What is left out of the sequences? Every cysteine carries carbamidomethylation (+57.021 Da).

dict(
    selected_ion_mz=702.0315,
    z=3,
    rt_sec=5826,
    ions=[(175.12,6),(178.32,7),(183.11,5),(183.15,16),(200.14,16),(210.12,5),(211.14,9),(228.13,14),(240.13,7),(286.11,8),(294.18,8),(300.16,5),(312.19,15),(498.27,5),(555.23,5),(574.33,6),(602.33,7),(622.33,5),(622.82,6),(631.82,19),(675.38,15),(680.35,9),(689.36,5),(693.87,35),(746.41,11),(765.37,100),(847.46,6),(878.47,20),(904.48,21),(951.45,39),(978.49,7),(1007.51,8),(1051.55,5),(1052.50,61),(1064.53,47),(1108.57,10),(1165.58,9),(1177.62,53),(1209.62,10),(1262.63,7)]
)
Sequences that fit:
1. GNNITLNPATGFGTATNATLR, 99%
PTMs: none | Molecular formula: C89H146N28O31 | Calculated mass: 2103.0709 Da | Precursor error: +0.9 ppm | Matched intensity: 18% | Bonds covered: 11 of 20 | Precursor neutral mass: 2103.073 Da | Order not fixed by the main ion series: G1-N3, I4-N7, P8-A9, N17-L20
Annotated peaks: y9 at 904.48, y6 at 675.38, y7 at 746.41, y12 at 1209.62, y11 at 1108.57, y14-H2O++ at 680.35, b3 at 286.11, b10-H2O at 978.49, y8 at 847.46, y1 at 175.12, y5 at 574.33, y14++ at 689.36, y10 at 1051.55
Likely co-fragmented peptide: AAPITWPIGCYR (2+), giving b3 at 240.13, y4 at 555.23, y6 at 765.37, y7 at 951.45, y8 at 1052.50, y9 at 1165.58, y10 at 1262.63

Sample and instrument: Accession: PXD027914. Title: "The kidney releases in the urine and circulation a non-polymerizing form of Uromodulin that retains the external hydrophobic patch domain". Conditions of this sample: organism: Homo sapiens; method: Orbitrap Fusion Lumos, trypsin digest, EThcD. Proteolysis was carried out with trypsin. Fragmentation was carried out by HCD.